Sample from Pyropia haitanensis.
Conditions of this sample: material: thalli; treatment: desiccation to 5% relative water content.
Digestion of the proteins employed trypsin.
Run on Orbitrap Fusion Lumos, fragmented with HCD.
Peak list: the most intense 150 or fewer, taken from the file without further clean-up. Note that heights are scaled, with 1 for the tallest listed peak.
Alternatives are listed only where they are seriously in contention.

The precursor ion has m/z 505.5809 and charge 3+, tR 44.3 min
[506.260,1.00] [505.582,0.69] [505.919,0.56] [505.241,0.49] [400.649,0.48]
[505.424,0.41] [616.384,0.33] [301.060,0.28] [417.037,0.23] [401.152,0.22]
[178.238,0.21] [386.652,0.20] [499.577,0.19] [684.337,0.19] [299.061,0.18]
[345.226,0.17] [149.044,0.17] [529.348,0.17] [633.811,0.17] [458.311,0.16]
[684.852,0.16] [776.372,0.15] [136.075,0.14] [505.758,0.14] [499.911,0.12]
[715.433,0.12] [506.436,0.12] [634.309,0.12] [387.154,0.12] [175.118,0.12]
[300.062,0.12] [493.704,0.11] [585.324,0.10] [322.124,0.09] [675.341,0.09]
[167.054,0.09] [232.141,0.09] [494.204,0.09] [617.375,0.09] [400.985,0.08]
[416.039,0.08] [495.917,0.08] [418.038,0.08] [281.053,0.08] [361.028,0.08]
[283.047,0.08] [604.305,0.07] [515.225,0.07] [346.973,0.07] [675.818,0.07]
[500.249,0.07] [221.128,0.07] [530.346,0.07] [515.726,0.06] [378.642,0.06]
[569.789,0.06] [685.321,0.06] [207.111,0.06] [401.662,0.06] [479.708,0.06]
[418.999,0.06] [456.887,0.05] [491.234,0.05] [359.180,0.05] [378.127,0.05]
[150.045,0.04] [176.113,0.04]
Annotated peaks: 175.118 -> y1, 232.141 -> y2, 345.226 -> y3, 458.311 -> y4, 529.348 -> y5, 616.384 -> y6, 569.789 -> y11^2, 633.811 -> y12^2, 684.337 -> y13^2, 675.341 -> y13-18^2, 675.818 -> y13-17^2, 221.128 -> a2, 499.577 -> p-18^3, 505.582 -> p^3, 499.911 -> p-18^3 M+1, 500.249 -> p-18^3 M+2, 505.919 -> p^3 M+1, 530.346 -> y5 M+1, 634.309 -> y12^2 M+1
Peptide: FTQANAEVSALLGR plus a calcium ion in place of two protons (+37.947 Da), site not determined
Est. probability: 90%
Source protein: Uncharacterized protein (I4F81_006437, A0ACC3C0N1) | Observed mass: 1513.721 Da